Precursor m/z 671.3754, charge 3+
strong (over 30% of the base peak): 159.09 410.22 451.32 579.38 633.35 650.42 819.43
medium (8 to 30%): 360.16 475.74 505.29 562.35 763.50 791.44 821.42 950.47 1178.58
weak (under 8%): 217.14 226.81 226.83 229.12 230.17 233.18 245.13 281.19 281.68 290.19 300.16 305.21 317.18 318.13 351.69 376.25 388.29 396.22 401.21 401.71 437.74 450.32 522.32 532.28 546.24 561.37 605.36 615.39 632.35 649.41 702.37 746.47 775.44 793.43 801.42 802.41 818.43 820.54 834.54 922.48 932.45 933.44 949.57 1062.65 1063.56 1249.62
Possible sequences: {"(tmtpro)-AEQWMLDALAQK(tmtpro)": 0.60, "(tmtpro)-AEQWMIDALAQK(tmtpro)": 0.35}
Leucine and isoleucine cannot be told apart here.
Precursor neutral mass: 2011.104 Da
Peaks accounted for (first sequence): y(1) (451.32) | y(2) (579.38) | y(2)^2 (290.19) | y(3) (650.42) | y(4) (763.50) | y(5) (834.54) | y(6) (949.57) | y(7) (1062.65) | b(1) (376.25) | b(2) (505.29) | b(3) (633.35) | b(4) (819.43) | b(5) (950.47) | b(6) (1063.56) | b(7) (1178.58) | b(8) (1249.62) | y(2)-H2O (561.37) | y(2)-NH3 (562.35) | y(2)-NH3^2 (281.68) | y(4)-NH3 (746.47) | b(4)-H2O (801.42) | b(4)-NH3 (802.41) | b(5)-H2O (932.45) | b(5)-NH3 (933.44) | a(3) (605.36) | a(4) (791.44) | a(5) (922.48) | int ML-CO (217.14) | int LD (229.12) | int ML (245.13) | int LDA (300.16) | int WM (318.13) | int MLD (360.16) | int WMLD (546.24) | imm W (159.09) | whole tag (305.21)

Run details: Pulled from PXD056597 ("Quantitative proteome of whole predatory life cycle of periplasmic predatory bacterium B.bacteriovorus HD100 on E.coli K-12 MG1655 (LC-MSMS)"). The sample is from Bdellovibrio bacteriovorus HD100. Sample details: strain: HD100 and K-12 MG1655; material: cell pellet; genotype: wild type; medium: Ca/HEPES buffer. Protein cleavage by trypsin. Acquisition instrument: Orbitrap Fusion Lumos.